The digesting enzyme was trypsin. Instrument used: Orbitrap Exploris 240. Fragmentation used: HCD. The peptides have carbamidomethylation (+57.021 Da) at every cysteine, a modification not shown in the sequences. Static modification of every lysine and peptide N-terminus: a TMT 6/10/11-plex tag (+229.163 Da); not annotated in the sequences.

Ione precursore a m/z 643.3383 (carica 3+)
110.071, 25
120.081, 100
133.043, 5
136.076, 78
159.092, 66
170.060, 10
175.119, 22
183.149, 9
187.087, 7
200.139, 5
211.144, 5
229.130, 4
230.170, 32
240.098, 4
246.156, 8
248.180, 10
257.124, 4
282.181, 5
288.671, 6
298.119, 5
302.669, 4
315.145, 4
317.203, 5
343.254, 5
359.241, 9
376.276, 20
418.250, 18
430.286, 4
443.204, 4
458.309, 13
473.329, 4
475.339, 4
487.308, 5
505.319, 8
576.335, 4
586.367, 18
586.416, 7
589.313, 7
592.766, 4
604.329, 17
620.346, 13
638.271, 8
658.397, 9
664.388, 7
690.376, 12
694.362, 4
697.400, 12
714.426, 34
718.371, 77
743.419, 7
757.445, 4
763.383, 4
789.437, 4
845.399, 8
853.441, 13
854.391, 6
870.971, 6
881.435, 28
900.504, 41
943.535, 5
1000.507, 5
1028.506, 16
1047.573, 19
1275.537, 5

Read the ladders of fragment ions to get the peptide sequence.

The precursor ion (m/z 643.3383, charge 3+) has a neutral mass of 1926.993 Da.

The y ions, taken from the C-terminus, build up from water plus a proton (19.018):
y1 175.119: +156.101 = R
y2 246.156: +71.037 = A
y3 359.241: +113.085 = L/I
y4 458.309: +99.068 = V
y5 586.367: +128.058 = Q
y6 714.426: +128.059 = Q
y7 900.504: +186.078 = W
y8 1047.573: +147.069 = F
Step from the final y ion to the whole peptide (MH+): 880.43 = unidentified residues

b series read N-terminus first; origin at a proton (1.007):
b1 317.203: +316.196 = S with the terminal +229.16
b2 418.250: +101.047 = T
b3 604.329: +186.079 = W
b4 718.371: +114.042 = N
b5 881.435: +163.064 = Y
b6 1028.506: +147.071 = F

Assigned peptide STWNYFWQQVLAR, theoretical mass 1926.994 Da. Telling L from I takes more than these masses.

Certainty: near certain
Assignments: [(175.119, "y1 +R"), (246.156, "y2 +A"), (359.241, "y3 +L"), (458.309, "y4 +V"), (586.367, "y5 +Q"), (714.426, "y6 +Q"), (900.504, "y7 +W"), (1047.573, "y8 +F"), (317.203, "b1 +S"), (418.250, "b2 +T"), (604.329, "b3 +W"), (718.371, "b4 +N"), (881.435, "b5 +Y"), (1028.506, "b6 +F"), (229.130, "y2-NH3"), (697.400, "y6-NH3"), (576.335, "a3"), (690.376, "a4"), (853.441, "a5"), (1000.507, "a6"), (257.124, "internal-QQ"), (315.145, "internal-WQ"), (443.204, "internal-WQQ"), (120.081, "immonium F"), (136.076, "immonium Y"), (159.092, "immonium W"), (230.170, "tag ion")]